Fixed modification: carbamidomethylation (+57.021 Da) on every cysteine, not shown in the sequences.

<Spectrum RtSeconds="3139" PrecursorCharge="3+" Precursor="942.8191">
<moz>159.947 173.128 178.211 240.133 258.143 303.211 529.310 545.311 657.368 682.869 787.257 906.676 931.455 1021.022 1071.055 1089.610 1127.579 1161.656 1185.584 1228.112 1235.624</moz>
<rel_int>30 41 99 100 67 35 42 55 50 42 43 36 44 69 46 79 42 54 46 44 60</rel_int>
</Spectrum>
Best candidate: GVTVTDNVESFAELGFAPHVVGAPEKR [0.90]
Molecular formula: C126H196N34O40; Monoisotopic mass: 2825.4348 Da; Share of listed intensity explained: 57%; Bond coverage: 9 of 26; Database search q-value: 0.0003; Measured neutral mass: 2825.435 Da
Ion assignments: 240.133 b3-H2O, 1089.610 y10, 1021.022 y19^2, 258.143 b3, 1235.624 y23^2, 545.311 y10^2, 657.368 y6, 682.869 y13^2, 1127.579 y21^2, 529.310 y4, 303.211 y2

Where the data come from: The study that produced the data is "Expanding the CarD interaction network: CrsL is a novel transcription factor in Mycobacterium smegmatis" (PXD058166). Sample species: Mycolicibacterium smegmatis. Sample conditions: material: cells; genotype: ApeB-FLAG; treatment: anhydrotetracycline induction; dose: 10 ng/mL anhydrotetracycline; time: exponential phase (6 h); medium: Middlebrook 7H9 with 0.2% glycerol and 0.05% Tween 80; extract: anti-FLAG immunoprecipitation eluate. Digested with trypsin. Mass spectrometer Orbitrap Fusion Lumos, fragmentation HCD.